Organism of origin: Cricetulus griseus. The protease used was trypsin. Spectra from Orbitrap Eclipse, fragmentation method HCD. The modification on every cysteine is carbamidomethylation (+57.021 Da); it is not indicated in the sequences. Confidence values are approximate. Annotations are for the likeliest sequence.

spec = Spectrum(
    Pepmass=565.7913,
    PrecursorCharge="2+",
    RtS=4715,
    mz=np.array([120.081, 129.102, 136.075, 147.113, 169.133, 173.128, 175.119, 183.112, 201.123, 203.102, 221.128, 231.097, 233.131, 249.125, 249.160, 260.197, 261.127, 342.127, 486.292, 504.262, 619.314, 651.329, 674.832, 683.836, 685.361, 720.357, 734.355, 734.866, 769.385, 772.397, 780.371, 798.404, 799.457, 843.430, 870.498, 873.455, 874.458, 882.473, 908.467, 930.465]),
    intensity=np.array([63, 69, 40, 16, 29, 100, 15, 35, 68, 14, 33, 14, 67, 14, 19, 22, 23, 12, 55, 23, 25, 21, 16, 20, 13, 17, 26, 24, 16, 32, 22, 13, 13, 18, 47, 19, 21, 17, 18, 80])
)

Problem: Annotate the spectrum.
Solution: y1 175.119; y5 685.361; y6 772.397; y7 843.430; y8 930.465; b2 201.123; b2-18 183.112; a2 173.128; immonium F 120.081; immonium Y 136.075

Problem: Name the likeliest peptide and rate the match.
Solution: SLSASSLFYR (very strong, 99%)